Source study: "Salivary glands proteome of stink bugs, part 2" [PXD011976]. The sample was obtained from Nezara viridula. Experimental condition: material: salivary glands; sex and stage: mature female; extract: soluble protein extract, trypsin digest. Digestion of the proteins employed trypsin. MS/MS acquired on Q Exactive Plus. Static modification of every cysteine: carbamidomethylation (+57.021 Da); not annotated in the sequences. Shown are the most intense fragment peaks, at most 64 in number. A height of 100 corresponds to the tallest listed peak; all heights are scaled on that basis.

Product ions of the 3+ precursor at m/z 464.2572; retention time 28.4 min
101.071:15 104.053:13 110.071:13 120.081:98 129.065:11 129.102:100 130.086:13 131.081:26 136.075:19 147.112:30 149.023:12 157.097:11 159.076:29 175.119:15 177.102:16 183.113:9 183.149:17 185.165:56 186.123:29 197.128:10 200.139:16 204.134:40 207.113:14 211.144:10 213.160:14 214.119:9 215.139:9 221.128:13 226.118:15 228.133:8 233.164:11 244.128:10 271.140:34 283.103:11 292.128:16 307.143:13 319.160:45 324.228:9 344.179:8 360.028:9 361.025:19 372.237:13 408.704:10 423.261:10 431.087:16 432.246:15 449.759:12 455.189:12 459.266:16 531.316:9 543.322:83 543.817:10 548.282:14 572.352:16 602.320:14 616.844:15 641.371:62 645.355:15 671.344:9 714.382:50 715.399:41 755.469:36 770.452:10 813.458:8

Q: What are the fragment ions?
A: [(147.112, "y1 +K"), (204.134, "y2 +G"), (319.160, "y3 +D"), (432.246, "y4 +I"), (755.469, "y7 +PIL"), (543.322, "y10^2 +SDK"), (616.844, "y11^2 +F"), (645.355, "y12^2 +G"), (159.076, "b2 +TG"), (129.102, "y1-H2O"), (130.086, "y1-NH3"), (186.123, "y2-H2O"), (131.081, "a2"), (292.128, "int. GFS"), (324.228, "int. PIL"), (120.081, "F immonium")]

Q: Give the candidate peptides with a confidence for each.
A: TGFSDKPILIDGK, confident

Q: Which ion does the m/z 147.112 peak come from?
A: The peak at m/z 147.112 is assigned to y1, which represents the last residue (K), charge 1+.

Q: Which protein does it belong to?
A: Large ribosomal subunit protein uL13 (NEZAVI_LOCUS10920, A0A9P0MSU1), residues 2 to 14.

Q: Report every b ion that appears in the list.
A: b2.